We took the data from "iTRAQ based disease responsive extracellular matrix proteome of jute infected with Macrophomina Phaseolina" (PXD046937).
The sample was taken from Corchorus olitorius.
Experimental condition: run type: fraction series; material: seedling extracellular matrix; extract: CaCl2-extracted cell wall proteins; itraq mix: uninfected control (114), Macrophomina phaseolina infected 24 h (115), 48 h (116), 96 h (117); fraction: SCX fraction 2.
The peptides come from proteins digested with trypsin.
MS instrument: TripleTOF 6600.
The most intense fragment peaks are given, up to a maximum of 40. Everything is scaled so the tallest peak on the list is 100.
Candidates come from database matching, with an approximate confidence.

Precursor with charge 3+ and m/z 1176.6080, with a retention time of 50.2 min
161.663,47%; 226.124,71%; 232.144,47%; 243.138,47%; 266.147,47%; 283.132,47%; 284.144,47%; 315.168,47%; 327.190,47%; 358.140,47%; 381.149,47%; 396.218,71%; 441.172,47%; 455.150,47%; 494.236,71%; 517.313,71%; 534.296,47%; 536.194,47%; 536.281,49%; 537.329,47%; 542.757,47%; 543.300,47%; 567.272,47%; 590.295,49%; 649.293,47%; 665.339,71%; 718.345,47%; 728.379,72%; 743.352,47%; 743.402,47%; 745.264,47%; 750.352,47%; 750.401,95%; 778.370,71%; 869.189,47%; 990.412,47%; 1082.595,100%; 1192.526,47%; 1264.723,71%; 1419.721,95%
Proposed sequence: HAGDLGNIIANADGVAEATIVDSQIPLSGPNSVVGR
Match confidence: 60%
Other candidates: nothing close
Annotated peaks: y11 at 1082.595, b5 at 494.236, y5 at 517.313, b8 at 778.370, y2 at 232.144, b4 at 381.149